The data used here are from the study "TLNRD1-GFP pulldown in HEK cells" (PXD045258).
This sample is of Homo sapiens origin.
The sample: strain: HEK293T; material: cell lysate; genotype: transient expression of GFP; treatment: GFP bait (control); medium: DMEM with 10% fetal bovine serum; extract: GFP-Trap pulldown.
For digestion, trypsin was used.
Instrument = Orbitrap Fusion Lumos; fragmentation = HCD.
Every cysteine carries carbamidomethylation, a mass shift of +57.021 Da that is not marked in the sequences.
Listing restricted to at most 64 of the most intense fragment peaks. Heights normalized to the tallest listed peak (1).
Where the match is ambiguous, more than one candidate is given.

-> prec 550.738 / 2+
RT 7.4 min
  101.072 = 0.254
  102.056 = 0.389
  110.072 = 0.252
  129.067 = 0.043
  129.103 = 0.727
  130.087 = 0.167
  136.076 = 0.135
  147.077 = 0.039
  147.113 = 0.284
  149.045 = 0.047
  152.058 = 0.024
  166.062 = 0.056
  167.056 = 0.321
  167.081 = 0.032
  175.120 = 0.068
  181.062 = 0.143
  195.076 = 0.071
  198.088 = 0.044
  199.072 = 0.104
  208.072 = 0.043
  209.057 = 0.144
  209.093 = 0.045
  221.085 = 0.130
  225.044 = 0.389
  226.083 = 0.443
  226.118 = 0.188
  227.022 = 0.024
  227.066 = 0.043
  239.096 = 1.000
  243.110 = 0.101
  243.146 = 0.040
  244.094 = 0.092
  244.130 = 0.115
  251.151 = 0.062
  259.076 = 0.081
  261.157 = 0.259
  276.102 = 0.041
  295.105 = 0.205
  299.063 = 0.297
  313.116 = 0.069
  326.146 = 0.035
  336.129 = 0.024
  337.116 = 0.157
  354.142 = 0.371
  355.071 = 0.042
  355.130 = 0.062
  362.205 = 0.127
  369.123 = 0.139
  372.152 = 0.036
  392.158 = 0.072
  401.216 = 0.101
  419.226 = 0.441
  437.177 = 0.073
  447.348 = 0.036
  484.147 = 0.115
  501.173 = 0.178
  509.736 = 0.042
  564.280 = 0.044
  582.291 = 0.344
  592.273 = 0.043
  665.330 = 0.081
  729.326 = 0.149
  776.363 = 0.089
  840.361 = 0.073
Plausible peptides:
- ENQM(+15.99)YGTNK 99%
Modifications: oxidation on M4
Formula: C44H69N13O18S
Calculated mass: 1099.4604 Da
Share of listed intensity explained: 48%
Cleavages seen: 7 of 8
From protein: Kinesin-like protein KIF23 (KIF23, Q02241)
Residues: 376-384
Labelled peaks:
  147.113 y1
  261.157 y2
  362.205 y3
  419.226 y4
  582.291 y5
  729.326 y6
  244.094 b2
  372.152 b3
  129.103 y1-18
  130.087 y1-17
  243.146 y2-18
  244.130 y2-17
  401.216 y4-18
  564.280 y5-18
  665.330 y6-64
  840.361 y7-17
  226.083 b2-18
  227.066 b2-17
  354.142 b3-18
  355.130 b3-17
  102.056 a1
  101.072 imm(Q)
  136.076 imm(Y)